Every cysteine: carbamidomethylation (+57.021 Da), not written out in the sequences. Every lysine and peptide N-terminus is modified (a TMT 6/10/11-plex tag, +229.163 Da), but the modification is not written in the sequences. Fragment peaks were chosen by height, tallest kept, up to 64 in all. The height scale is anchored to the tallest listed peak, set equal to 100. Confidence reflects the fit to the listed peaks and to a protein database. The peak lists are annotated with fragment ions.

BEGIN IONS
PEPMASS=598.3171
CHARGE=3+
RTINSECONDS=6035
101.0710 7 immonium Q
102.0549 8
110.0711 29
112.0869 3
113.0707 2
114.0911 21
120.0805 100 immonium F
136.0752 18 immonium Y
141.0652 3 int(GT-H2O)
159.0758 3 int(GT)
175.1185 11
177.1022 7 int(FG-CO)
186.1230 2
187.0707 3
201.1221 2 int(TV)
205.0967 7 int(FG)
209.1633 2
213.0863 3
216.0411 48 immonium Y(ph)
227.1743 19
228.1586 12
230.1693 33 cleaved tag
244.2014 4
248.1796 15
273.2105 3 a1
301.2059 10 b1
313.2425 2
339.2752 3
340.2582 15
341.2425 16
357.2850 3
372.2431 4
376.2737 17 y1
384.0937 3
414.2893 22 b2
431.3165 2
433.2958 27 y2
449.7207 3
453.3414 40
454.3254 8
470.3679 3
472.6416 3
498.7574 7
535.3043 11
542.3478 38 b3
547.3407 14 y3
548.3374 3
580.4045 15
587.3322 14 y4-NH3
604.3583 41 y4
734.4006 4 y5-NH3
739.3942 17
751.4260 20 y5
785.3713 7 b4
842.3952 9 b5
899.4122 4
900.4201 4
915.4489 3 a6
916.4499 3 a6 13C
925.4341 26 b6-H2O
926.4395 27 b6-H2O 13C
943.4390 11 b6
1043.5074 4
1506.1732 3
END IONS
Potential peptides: {"ALQY[+79.9663]GTVFGNGK": "99%"}
Modified residues: phosphorylation on Y4 | Chemical formula: C73[13C]8H128N17[15N]2O24P | Calculated monoisotopic mass: 1791.9326 Da | Precursor mass error: -1.8 ppm | Share of listed intensity explained: 63% | Cleavages seen: 11 of 11 | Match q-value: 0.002 | Protein match: Phospholipid-transporting ATPase IA (Atp8a1, P70704) | Taxon: Mus musculus

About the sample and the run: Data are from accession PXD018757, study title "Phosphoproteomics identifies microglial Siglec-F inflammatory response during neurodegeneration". Taxon: Mus musculus. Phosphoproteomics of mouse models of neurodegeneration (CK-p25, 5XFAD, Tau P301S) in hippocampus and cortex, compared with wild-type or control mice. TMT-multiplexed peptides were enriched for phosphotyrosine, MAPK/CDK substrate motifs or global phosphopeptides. The sample: method: TMT labelled, phosphopeptide enrichment, LC-MS/MS; extract: phosphotyrosine enrichment. The enzyme used for digestion was trypsin. How were the ions fragmented? By HCD.